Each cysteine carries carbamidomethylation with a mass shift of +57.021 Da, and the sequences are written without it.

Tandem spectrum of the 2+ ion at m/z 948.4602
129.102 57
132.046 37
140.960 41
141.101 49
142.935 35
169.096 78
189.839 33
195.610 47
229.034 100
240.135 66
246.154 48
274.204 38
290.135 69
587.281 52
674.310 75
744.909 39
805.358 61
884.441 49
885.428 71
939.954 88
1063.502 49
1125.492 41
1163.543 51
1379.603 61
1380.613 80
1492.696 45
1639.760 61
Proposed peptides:
  KQFLSETEKMSPEDRA (confident, 99%)
Modifications: none
Elemental formula: C80H130N22O29S
Explained intensity: 45%
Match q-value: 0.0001
What each peak is: b2-NH3 240.135 | y2 246.154 | y5 587.281 | y6 674.310 | y7 805.358 | parent-NH3++ 939.954 | y10 1163.543 | y12 1379.603 | y12 M+1 1380.613 | y13 1492.696 | y14 1639.760

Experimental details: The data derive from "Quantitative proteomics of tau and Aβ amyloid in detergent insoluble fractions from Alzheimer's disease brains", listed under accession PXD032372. The biological source of the sample is Homo sapiens. The sample: material: frontal cortex; clinical group: Alzheimer's disease. Protein digestion was performed with Lys-N. Run on Orbitrap Eclipse, fragmented with HCD.